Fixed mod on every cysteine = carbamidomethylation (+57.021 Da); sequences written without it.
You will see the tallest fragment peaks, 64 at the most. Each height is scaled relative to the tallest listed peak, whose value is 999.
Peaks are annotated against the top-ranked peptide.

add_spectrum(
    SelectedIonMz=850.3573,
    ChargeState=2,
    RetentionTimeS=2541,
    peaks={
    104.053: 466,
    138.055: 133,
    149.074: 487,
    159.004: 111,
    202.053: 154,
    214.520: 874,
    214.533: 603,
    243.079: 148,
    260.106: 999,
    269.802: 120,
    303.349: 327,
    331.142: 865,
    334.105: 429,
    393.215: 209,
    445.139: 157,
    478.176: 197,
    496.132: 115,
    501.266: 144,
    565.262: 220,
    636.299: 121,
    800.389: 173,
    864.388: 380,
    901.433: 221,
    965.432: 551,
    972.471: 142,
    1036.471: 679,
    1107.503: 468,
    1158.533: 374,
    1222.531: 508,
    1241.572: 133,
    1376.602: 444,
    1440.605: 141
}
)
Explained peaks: 393.215 = y3 +M[Oxidation]VK; 565.262 = y5 +GD; 636.299 = y6 +A; 864.388 = y8 +NN; 965.432 = y9 +T; 1036.471 = y10 +A; 1107.503 = y11 +A; 1222.531 = y12 +D; 1440.605 = y14 +AM[Oxidation]; 260.106 = b2 +MQ; 331.142 = b3 +A; 478.176 = b4 +M[Oxidation]; 501.266 = y5-64; 800.389 = y8-64; 901.433 = y9-64; 972.471 = y10-64; 1158.533 = y12-64; 1376.602 = y14-64; 243.079 = b2-17; 334.105 = int(AM[Oxidation]D); 104.053 = immonium M
Call: MQAM[Oxidation]DAATNNAGDM[Oxidation]VK
Assignment confidence: confident
Share of listed intensity explained: 71%; Bonds covered: 10 of 15; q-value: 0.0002; Observed mass: 1698.700 Da

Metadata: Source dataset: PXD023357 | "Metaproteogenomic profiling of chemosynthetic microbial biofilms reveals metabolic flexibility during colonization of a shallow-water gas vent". Conditions of this sample: organism: microbial mat metagenome (Epsilon- and Gammaproteobacteria); material: filamentous microbial biofilm; setting: shallow-water marine gas vent, about 3 m depth; extract: total protein, Laemmli buffer and urea, in-gel trypsin digest; method: label-free nanoLC-MS/MS, C18, Q Exactive HF, data-dependent acquisition. Protein cleavage by trypsin.